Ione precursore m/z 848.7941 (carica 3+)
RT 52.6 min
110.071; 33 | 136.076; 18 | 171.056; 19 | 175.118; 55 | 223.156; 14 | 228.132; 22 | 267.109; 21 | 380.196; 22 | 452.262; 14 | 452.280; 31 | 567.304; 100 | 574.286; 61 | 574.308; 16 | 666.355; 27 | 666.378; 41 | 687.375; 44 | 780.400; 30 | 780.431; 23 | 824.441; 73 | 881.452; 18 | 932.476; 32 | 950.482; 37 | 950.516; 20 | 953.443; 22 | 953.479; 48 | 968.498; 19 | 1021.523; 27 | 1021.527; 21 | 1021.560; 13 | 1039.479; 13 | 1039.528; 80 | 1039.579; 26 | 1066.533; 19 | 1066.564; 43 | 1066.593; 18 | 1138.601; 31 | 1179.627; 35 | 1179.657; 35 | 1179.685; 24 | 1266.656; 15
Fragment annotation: y1 +R (175.12), y5 (574.29), y6 +I (687.38), y7 +H (824.44), y8 +E (953.48), y9 +I (1066.56), y10 +L (1179.66), b1 +(itraq8)-F (452.28), b2 +D (567.30), b3 +V (666.38), b4 +N (780.43), b5 +T (881.45), b6 +S (968.50), b7 +A (1039.53), b8 +V (1138.60), b9 +Q (1266.66), b6-H2O (950.48), b7-H2O (1021.53), int(VQ) (228.13), int(EH) (267.11), imm. H (110.07)
Top candidate: (itraq8)-FDVNTSAVQVLIEHIGNLDR [99%]
Formula: C105[13C]7H182N31[15N]O35; Error: -1.8 ppm; Share of listed intensity explained: 68%; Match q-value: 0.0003; Organism: Felis catus; Order not fixed by the main ion series: G16-D19

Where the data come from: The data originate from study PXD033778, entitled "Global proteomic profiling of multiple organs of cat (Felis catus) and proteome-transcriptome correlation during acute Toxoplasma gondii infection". Sample species: Felis catus. The proteins underwent trypsin digestion. Spectrometer: TripleTOF 5600.